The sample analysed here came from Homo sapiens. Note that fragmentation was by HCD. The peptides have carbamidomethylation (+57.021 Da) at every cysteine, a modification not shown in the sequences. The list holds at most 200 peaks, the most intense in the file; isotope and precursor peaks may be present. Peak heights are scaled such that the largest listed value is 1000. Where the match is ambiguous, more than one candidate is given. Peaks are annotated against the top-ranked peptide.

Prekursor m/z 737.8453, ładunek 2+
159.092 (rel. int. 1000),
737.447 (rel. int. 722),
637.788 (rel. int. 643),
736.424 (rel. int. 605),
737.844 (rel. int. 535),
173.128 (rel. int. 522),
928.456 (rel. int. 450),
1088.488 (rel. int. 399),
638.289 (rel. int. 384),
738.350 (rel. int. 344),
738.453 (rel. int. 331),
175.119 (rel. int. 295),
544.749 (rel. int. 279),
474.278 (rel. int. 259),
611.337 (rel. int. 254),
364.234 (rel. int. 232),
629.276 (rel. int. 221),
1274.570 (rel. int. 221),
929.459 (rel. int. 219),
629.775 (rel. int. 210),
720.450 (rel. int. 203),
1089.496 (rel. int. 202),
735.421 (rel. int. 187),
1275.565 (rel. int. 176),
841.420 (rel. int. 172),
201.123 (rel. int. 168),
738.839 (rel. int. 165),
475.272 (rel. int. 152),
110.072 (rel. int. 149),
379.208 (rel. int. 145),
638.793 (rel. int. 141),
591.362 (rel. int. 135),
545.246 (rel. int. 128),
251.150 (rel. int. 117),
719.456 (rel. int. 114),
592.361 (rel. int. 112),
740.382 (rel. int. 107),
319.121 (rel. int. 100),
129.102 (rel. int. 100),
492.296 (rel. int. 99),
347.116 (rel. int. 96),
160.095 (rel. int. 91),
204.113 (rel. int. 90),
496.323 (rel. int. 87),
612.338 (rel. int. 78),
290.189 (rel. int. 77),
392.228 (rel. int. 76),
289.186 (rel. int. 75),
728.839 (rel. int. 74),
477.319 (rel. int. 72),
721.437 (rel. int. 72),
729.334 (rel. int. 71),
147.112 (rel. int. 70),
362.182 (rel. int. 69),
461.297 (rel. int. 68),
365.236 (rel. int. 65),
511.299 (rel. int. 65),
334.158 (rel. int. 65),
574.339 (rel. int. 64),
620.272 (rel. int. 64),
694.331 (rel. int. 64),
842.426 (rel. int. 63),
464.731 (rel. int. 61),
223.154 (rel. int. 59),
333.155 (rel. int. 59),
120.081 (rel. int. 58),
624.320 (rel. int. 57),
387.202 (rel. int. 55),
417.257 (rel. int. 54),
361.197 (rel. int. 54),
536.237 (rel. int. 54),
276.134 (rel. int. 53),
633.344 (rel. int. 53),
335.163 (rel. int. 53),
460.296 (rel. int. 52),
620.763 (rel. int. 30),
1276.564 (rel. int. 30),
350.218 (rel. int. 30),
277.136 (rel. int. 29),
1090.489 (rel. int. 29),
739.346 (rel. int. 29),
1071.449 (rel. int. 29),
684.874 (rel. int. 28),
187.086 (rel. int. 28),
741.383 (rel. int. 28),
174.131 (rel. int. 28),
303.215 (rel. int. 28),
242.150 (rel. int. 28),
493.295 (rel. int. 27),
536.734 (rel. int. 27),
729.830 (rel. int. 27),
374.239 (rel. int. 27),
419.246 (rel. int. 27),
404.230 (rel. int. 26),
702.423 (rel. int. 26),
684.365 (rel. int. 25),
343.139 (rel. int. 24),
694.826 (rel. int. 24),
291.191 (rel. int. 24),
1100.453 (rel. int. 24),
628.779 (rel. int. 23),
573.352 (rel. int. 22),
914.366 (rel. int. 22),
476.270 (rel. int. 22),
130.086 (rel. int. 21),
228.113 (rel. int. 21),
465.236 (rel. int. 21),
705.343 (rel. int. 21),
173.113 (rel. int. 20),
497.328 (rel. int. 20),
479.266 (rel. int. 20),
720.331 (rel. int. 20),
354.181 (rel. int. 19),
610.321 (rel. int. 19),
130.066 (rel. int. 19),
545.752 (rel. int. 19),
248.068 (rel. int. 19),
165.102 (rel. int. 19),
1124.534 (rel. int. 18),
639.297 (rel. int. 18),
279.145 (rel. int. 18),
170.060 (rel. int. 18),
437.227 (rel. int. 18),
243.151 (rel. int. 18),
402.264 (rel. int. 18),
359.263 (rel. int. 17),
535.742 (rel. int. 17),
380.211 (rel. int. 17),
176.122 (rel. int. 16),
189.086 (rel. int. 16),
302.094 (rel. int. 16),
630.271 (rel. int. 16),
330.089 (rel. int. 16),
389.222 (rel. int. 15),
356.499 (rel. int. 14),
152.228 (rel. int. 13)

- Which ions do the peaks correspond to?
  175.12 (y1 +R) | 303.22 (y2 +K) | 417.26 (y3 +N) | 474.28 (y4 +G) | 611.34 (y5 +H) | 740.38 (y6 +E) | 841.42 (y7 +T) | 928.46 (y8 +S) | 464.73 (y8²⁺) | 1088.49 (y9 +C) | 544.75 (y9²⁺) | 1274.57 (y10 +W) | 637.79 (y10²⁺) | 694.33 (y11²⁺ +I) | 201.12 (b2 +SI) | 387.20 (b3 +W) | 362.18 (y6-NH3²⁺) | 535.74 (y9-H2O²⁺) | 536.24 (y9-NH3²⁺) | 628.78 (y10-H2O²⁺) | 629.28 (y10-NH3²⁺) | 173.13 (a2) | 728.84 (precursor-H2O²⁺) | 737.84 (precursor²⁺) | 189.09 (ST internal) | 248.07 (CS internal) | 319.12 (WC-CO internal) | 347.12 (WC internal) | 437.23 (HGNK internal) | 110.07 (immonium H) | 159.09 (immonium W) | 160.10 (immonium W+i) | 174.13 (a2+i) | 176.12 (y1+i) | 465.24 (y8²⁺+i) | 536.73 (y9-NH3²⁺+i) | 545.25 (y9²⁺+i) | 545.75 (y9²⁺+2i) | 612.34 (y5+i) | 629.78 (y10-NH3²⁺+i) | 638.29 (y10²⁺+i) | 638.79 (y10²⁺+2i) | 639.30 (y10²⁺+3i) | 694.83 (y11²⁺+i) | 729.33 (precursor-H2O²⁺+i) | 729.83 (precursor-H2O²⁺+2i) | 738.35 (precursor²⁺+i) | 741.38 (y6+i) | 842.43 (y7+i) | 929.46 (y8+i) | 1089.50 (y9+i) | 1275.57 (y10+i) | 1276.56 (y10+2i)

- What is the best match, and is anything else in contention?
  SIWCSTEHGNKR [almost certain]

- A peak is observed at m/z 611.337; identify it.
  What appears at m/z 611.337 is y5, namely the last 5 residues (HGNKR), charge 1+.

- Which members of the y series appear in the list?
  y1, y2, y3, y4, y5, y6, y7, y8, y9, y10 and y11.

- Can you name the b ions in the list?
  b2 and b3.